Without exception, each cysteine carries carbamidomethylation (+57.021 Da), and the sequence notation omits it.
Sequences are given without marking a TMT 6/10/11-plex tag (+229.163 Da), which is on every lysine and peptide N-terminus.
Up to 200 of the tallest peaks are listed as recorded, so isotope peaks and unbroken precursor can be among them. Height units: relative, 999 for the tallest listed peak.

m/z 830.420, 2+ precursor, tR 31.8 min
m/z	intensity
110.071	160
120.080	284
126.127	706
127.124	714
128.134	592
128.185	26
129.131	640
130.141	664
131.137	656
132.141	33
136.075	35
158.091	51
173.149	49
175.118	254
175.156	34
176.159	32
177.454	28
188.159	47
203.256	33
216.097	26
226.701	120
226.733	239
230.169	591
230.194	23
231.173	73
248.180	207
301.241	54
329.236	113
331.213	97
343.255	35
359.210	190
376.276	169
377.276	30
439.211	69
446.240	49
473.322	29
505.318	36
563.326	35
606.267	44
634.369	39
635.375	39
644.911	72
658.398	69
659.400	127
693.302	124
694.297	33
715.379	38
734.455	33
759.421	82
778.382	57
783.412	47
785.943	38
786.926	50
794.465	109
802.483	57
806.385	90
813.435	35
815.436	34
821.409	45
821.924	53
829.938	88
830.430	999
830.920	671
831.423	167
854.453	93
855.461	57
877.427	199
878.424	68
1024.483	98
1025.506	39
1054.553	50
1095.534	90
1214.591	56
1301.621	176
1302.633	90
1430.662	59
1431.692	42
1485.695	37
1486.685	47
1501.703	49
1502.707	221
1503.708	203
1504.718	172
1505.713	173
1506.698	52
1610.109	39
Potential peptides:
  ESCSIAFAFSGVR [0.99]
Mods: only the fixed ones; Explained intensity: 57%; Bonds covered: 10 of 12; Precursor neutral mass: 1658.825 Da; Order not shown by the fragments: F9-S10, G11-V12
Peak labels:
imm F	120.08
reporter ion	126.13
reporter ion	127.12
reporter ion	128.13
reporter ion	129.13
reporter ion	130.14
reporter ion	131.14
reporter ion isotope	132.14
y1-NH3	158.09
y1	175.12
tag ion	230.17
tag ion isotope	231.17
y3	331.21
b1	359.21
b2	446.24
b3	606.27
b4	693.30
b4 isotope	694.30
a5	778.38
y7	783.41
b5	806.39
precursor-H2O^2+	821.41
precursor-NH3^2+	821.92
y8	854.45
y8 isotope	855.46
b6	877.43
b6 isotope	878.42
b7	1024.48
y10	1054.55
b8	1095.53
y11	1214.59
y12	1301.62
y12 isotope	1302.63
b12	1485.70
b12 isotope	1486.69

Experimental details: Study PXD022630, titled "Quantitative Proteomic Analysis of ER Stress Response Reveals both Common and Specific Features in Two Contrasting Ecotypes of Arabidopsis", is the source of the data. The specimen is from Arabidopsis thaliana. Sample details: material: whole seedlings. Protein digestion was performed with trypsin. MS2 spectra: HCD, acquired on Q Exactive.